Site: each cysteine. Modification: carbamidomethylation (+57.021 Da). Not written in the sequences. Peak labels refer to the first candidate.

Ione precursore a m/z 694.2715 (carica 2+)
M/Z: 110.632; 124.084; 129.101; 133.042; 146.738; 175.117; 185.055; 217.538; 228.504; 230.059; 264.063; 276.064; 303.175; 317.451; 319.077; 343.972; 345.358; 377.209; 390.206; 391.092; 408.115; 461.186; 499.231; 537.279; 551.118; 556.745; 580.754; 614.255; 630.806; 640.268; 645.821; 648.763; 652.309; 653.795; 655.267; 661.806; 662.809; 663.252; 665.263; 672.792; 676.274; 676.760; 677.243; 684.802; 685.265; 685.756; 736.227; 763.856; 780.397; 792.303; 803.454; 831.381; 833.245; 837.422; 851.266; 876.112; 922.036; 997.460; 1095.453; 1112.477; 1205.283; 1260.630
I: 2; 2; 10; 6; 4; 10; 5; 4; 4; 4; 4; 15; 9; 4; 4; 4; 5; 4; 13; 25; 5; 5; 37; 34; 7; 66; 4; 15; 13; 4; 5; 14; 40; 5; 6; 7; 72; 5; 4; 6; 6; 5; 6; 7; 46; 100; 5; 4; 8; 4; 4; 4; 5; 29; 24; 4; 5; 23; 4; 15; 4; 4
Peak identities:
175.117: y1
303.175: y2
390.206: y3
537.279: y4
652.309: y5
780.397: y6
837.422: y7
997.460: y8
499.231: y8 2+
1112.477: y9
556.745: y9 2+
614.255: y10 2+
276.064: b2
391.092: b3
551.118: b4
736.227: b6
851.266: b7
1095.453: y9-NH3
833.245: b7-H2O
133.042: a1
685.265: parent-H2O 2+
685.756: parent-NH3 2+
Assignment: CDDCGKDFSQR
Estimated probability: 99%
Other candidates: none close
Monoisotopic mass: 1386.5292 Da; Precursor mass error: -0.6 ppm; Explained intensity: 66%; Precursor neutral mass: 1386.528 Da; Order not fixed by the main ion series: none

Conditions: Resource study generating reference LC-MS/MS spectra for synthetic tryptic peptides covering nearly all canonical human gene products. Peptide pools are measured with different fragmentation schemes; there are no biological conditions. Sample conditions: run type: standard. Fragmentation mode: HCD. The peptides are synthetic standards.